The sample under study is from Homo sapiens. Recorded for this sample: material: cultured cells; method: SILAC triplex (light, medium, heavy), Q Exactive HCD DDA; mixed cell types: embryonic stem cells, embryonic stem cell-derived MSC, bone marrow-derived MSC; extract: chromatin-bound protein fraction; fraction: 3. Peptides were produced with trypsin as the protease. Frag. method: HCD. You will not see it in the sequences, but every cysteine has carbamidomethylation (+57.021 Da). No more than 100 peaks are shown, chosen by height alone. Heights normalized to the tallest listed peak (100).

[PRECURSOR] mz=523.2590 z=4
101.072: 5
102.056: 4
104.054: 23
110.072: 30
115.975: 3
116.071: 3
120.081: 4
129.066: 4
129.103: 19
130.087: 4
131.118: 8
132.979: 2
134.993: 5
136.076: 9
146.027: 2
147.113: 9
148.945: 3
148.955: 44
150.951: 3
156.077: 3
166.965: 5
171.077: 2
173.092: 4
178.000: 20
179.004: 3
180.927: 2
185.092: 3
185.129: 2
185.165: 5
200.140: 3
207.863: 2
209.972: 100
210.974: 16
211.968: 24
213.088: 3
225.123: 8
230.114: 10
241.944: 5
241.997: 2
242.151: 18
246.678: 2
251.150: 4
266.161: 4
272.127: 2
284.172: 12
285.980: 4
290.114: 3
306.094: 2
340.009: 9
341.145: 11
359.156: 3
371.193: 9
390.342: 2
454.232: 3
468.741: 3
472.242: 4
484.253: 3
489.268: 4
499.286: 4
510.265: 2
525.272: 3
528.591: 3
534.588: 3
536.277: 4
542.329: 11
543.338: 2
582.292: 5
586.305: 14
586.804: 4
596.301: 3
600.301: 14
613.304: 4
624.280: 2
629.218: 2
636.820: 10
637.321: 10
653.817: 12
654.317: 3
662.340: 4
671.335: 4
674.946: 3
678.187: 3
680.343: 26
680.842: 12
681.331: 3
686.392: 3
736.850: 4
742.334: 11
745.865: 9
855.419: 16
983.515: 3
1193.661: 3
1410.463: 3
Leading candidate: LQETQMSTTSKLEEAEHK
Confidence: firm, 99%
Modifications: none | Calculated mass: 2088.9997 Da | Precursor mass error: +3.4 ppm | Explained intensity: 43% | Cleavages seen: 14 of 17 | Source protein: Homeobox protein cut-like 1 (CUX1, P39880) | Taxon: Homo sapiens | Observed mass: 2089.007 Da | Order not shown by the fragments: L1-Q2, T9-S10, A15-E16
What each peak is: 101.072 imm. Q; 102.056 imm. E; 104.054 imm. M; 110.072 imm. H; 129.103 y1-H2O; 130.087 y1-NH3; 147.113 y1; 225.123 b2-NH3; 242.151 b2; 266.161 y2-H2O; 284.172 y2; 341.145 int(QET-H2O); 359.156 int(QET); 371.193 b3; 454.232 b4-H2O; 472.242 b4; 484.253 y4; 582.292 b5-H2O; 586.305 y10^2; 586.804 y10^2 isotope; 600.301 b5; 613.304 y5; 636.820 y11^2; 637.321 y11^2 isotope; 671.335 y12-H2O^2; 680.343 y12^2; 680.842 y12^2 isotope; 736.850 y13-H2O^2; 742.334 y6; 745.865 y13^2; 855.419 y7; 983.515 y8